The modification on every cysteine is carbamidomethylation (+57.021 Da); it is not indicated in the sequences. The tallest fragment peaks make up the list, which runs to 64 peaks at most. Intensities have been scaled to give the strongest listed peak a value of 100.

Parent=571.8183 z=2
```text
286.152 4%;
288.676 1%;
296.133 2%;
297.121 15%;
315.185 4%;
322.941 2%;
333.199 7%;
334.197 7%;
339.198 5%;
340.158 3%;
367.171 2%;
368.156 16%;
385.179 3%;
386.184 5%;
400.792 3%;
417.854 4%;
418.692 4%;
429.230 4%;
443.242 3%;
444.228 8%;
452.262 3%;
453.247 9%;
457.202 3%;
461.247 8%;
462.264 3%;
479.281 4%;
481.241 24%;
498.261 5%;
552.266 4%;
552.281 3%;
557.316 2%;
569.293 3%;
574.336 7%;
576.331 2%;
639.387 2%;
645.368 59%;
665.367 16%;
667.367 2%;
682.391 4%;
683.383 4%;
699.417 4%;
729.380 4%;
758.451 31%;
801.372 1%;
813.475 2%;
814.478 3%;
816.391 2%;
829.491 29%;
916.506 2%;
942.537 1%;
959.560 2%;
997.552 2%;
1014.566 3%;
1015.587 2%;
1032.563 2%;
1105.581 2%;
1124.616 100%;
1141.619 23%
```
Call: QGQALALQWK (confidence 99%)
Mods: none
Elemental formula: C52H83N15O14
Calculated monoisotopic mass: 1141.6244 Da
Precursor mass error: -2.1 ppm
Intensity explained: 52%
Bond coverage: 7 of 9
Source protein: TonB-dependent receptor (CCNA_02895, A0A0H3CBQ7)
Location: 291-300
Measured neutral mass: 1141.622 Da
Stretches of unproven order: Q8-K10
Peak annotations: 461.247 y3 +QWK; 574.336 y4 +L; 645.368 y5 +A; 758.451 y6 +L; 829.491 y7 +A; 479.281 y8(2+) +Q; 1014.566 y9 +G; 385.179 b4; 498.261 b5 +L; 569.293 b6 +A; 682.391 b7 +L; 444.228 y3-NH3; 557.316 y4-NH3; 997.552 y9-NH3; 296.133 b3-H2O; 297.121 b3-NH3; 367.171 b4-H2O; 368.156 b4-NH3; 481.241 b5-NH3; 552.281 b6-NH3; 665.367 b7-NH3; 286.152 a3

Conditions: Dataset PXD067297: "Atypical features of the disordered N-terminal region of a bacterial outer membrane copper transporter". Organism: Caulobacter vibrioides NA1000. The sample: strain: NA1000; medium: PYE. Digestion: trypsin. Mass spectrometer used: timsTOF Pro.